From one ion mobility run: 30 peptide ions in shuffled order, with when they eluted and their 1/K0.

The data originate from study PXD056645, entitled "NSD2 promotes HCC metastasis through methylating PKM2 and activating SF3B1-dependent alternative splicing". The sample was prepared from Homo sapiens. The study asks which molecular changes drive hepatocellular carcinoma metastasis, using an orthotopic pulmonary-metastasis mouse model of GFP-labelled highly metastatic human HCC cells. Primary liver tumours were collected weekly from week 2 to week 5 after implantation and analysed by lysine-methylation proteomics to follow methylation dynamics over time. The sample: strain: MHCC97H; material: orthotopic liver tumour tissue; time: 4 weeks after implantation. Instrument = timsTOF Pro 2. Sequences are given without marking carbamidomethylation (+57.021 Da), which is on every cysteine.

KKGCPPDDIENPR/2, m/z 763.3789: 9.3 min, 1/K0 0.998
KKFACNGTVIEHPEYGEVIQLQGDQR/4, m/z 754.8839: 31.4 min, 1/K0 0.913
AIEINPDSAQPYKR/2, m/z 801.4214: 23.9 min, 1/K0 1.047
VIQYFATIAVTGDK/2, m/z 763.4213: 46.0 min, 1/K0 1.091
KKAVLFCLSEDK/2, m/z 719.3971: 25.4 min, 1/K0 0.996
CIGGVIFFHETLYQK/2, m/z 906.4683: 46.9 min, 1/K0 1.170
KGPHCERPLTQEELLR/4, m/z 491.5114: 17.7 min, 1/K0 0.843
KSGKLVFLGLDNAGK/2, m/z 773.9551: 31.8 min, 1/K0 1.068
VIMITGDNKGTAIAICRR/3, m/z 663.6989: 30.2 min, 1/K0 0.869
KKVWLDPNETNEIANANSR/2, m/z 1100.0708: 26.8 min, 1/K0 1.215
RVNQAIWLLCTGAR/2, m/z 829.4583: 41.7 min, 1/K0 1.109
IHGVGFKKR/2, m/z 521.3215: 8.5 min, 1/K0 0.909
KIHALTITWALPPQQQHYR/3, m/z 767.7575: 37.5 min, 1/K0 1.016
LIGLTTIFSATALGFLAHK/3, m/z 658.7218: 58.9 min, 1/K0 0.957
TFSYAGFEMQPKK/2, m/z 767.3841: 33.7 min, 1/K0 1.078
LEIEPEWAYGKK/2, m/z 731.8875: 35.3 min, 1/K0 0.999
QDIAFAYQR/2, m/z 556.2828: 27.5 min, 1/K0 0.887
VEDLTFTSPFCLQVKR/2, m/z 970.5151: 49.4 min, 1/K0 1.183
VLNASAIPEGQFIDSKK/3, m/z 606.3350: 35.3 min, 1/K0 0.888
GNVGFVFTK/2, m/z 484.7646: 33.0 min, 1/K0 0.857
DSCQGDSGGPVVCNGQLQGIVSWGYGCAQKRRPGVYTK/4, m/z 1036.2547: 45.7 min, 1/K0 1.151
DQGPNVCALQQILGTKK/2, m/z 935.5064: 46.4 min, 1/K0 1.155
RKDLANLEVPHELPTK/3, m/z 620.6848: 26.3 min, 1/K0 0.943
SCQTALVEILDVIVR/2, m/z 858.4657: 59.0 min, 1/K0 1.098
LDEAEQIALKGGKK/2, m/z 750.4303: 18.0 min, 1/K0 1.068
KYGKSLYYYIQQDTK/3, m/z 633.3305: 28.9 min, 1/K0 0.871
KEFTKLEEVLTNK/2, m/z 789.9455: 33.7 min, 1/K0 1.068
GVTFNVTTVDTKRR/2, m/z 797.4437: 23.5 min, 1/K0 1.089
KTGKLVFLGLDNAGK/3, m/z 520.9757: 32.5 min, 1/K0 0.815
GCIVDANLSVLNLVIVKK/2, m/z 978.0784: 55.3 min, 1/K0 1.289